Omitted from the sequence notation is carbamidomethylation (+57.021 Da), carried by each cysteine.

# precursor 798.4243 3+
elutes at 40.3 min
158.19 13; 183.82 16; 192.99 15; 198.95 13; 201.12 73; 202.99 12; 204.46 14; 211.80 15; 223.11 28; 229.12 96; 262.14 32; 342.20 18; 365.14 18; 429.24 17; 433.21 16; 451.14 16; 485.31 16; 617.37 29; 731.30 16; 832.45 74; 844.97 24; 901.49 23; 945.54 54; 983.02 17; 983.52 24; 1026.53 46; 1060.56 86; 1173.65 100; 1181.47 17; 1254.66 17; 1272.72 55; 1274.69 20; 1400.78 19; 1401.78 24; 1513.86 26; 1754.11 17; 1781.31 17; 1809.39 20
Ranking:
- IDLSYNSSLQVLDISQNKLDK, firm, 99%
Molecular formula: C104H173N27O37; Calculated monoisotopic mass: 2392.2486 Da; Error: +1.0 ppm; Intensity explained: 74%; Cleavages seen: 13 of 20; Source protein: Secretion system C-terminal sorting domain-containing protein (Fjoh_1188, A5FKP5); Position in protein: 382-402; Protein's organism: Flavobacterium johnsoniae; Observed mass: 2392.251 Da; Residues the ladder does not order: I1-D2, N6-S8, S15-Q16, N17-L19, D20-K21
Peak assignments: 201.12 is a2, 229.12 is b2, 262.14 is y2, 342.20 is b3, 365.14 is int(SYN), 429.24 is b4, 485.31 is y4-18, 617.37 is y5, 832.45 is y7, 901.49 is y16^2+, 945.54 is y8, 983.02 is y17^2+, 983.52 is y17^2+ isotope, 1026.53 is y18^2+, 1060.56 is y9, 1173.65 is y10, 1272.72 is y11, 1400.78 is y12, 1401.78 is y12 isotope, 1513.86 is y13

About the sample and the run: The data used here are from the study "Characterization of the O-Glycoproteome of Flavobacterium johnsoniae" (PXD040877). The origin of the sample is Flavobacterium johnsoniae UW101. Recorded for this sample: strain: UW101; extract: SDS-PAGE gel bands, trypsin digest. The protease here was trypsin. These spectra were measured on Orbitrap Fusion Lumos.